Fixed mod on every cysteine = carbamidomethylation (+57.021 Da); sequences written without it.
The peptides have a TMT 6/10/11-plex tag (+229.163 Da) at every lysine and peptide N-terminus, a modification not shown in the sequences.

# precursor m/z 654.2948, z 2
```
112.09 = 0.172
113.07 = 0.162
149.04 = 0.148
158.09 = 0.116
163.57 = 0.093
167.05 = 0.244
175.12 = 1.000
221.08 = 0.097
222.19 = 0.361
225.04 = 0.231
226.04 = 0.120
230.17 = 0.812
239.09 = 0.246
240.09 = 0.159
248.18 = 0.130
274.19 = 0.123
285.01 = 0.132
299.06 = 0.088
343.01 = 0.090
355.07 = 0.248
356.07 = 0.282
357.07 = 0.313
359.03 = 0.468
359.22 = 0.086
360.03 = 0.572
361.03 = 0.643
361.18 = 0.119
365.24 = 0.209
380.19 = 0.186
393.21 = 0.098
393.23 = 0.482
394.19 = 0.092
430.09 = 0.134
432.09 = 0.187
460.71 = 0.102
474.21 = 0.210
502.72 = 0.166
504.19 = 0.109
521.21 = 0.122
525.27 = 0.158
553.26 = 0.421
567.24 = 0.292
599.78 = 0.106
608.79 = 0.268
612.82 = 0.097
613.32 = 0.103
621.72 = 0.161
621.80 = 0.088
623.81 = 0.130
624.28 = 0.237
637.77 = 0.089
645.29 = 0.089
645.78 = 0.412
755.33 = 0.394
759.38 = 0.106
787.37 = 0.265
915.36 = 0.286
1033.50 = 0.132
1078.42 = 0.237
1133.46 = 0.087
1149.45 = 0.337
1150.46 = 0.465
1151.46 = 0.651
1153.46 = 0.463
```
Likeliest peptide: YCPHCGER
Chance of being right: 98%
Modifications: only the fixed ones; Chemical formula: C51[13C]4H83N16[15N]O16S2; Stretches of unproven order: P3-H4
Labelled peaks:
mz,ion
175.12,y1
361.18,y3
521.21,y4
755.33,y6
915.36,y7
393.23,b1
553.26,b2
787.37,b4
394.19,b4^2+
474.21,b5^2+
502.72,b6^2+
1133.46,b7
567.24,b7^2+
158.09,y1-NH3
504.19,y4-NH3
365.24,a1
525.27,a2
759.38,a4
645.29,parent-H2O^2+
645.78,parent-NH3^2+
112.09,imm(R-NH3)
230.17,tag ion

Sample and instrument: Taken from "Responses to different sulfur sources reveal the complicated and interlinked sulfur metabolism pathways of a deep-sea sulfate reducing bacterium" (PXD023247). Taxonomy: Oceanidesulfovibrio marinus. Conditions of this sample: run type: fraction series; strain: CS1; material: cells. Digestion was done with trypsin. The mass spectrometer used was Q Exactive Plus, with HCD as the fragmentation method.